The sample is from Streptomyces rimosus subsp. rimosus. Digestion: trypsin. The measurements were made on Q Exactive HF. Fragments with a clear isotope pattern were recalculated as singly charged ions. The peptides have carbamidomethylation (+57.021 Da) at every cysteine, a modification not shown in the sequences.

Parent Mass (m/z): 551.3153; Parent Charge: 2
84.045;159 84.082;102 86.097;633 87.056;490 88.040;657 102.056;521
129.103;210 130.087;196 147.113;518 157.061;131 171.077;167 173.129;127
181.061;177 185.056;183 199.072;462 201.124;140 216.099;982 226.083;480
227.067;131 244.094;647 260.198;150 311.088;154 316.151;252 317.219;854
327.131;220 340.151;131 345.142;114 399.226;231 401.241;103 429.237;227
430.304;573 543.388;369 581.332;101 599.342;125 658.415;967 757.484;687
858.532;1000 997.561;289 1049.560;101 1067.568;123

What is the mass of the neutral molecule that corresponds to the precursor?
Result 1100.616 Da; calc: (m/z − 1.00728) × 2.

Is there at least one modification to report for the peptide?
No reportable modification.

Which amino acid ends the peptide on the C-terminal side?
Residue: lysine (K).

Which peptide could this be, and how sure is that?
{"NETVDIIGIK": "fairly confident, 90%"}

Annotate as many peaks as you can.
858.532: y(8), 216.099: a(2), 658.415: y(6), 317.219: y(3), 757.484: y(7), 88.040: imm(D), 244.094: b(2), 86.097: imm(L/I), 430.304: y(4), 102.056: imm(E), 147.113: y(1), 87.056: a(1), 226.083: b(2)-H2O, 543.388: y(5), 316.151: internal TVD, 399.226: internal DIIG, 429.237: internal TVDI, 327.131: b(3)-H2O, 129.103: y(1)-H2O, 130.087: y(1)-NH3, 84.045: imm(E-H2O), 260.198: y(2), 201.124: internal TV, 227.067: b(2)-NH3, 173.129: internal TV-CO, 345.142: b(3), 84.082: imm(K-NH3)

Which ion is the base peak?
m/z 858.532 is identified as y(8), representing the last 8 residues (TVDIIGIK), charge 1+.

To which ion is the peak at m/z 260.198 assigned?
m/z 260.198 = y(2); the last 2 residues (IK), charge 1+.